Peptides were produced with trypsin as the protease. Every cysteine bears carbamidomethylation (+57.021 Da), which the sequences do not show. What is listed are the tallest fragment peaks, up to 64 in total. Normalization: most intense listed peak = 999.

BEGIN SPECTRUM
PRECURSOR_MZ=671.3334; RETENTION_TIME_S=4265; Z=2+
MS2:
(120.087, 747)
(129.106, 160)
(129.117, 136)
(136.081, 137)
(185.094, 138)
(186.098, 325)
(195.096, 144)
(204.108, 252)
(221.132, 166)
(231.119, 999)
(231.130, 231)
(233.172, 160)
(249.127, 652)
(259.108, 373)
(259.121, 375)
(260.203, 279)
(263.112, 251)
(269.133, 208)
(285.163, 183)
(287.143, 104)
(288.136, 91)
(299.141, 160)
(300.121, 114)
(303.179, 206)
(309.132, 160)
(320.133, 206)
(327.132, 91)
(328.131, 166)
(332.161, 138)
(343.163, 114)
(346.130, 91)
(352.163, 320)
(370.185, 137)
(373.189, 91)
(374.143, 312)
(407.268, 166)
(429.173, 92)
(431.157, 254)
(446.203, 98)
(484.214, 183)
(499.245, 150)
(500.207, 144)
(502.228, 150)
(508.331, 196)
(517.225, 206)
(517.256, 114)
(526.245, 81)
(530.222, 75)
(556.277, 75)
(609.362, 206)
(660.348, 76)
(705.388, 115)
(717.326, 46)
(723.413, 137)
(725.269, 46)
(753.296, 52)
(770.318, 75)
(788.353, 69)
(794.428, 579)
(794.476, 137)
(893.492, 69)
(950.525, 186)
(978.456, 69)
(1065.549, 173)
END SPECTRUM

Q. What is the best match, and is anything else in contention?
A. EFDGVANTTFLK
Confidence in the match: 99%

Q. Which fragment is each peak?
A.
260.20 y2
407.27 y3
508.33 y4
609.36 y5
723.41 y6
794.43 y7
893.49 y8
950.53 y9
1065.55 y10
129.11 y1-H2O
705.39 y6-H2O
259.11 b2-H2O
374.14 b3-H2O
431.16 b4-H2O
530.22 b5-H2O
249.13 a2
343.16 internal DGVA

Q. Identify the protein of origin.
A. Alanine--glyoxylate aminotransferase family protein (EC547_00265, A0AB37V3W1, Helicobacter pylori), residues 353 to 364 (shared; other genes: 9).

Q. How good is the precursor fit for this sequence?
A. With a calculated m/z of 671.3379, the error comes to -6.7 ppm.

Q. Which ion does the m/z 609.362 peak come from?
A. m/z 609.362 is labelled y5, which refers to the last 5 residues (TTFLK), charge 1+.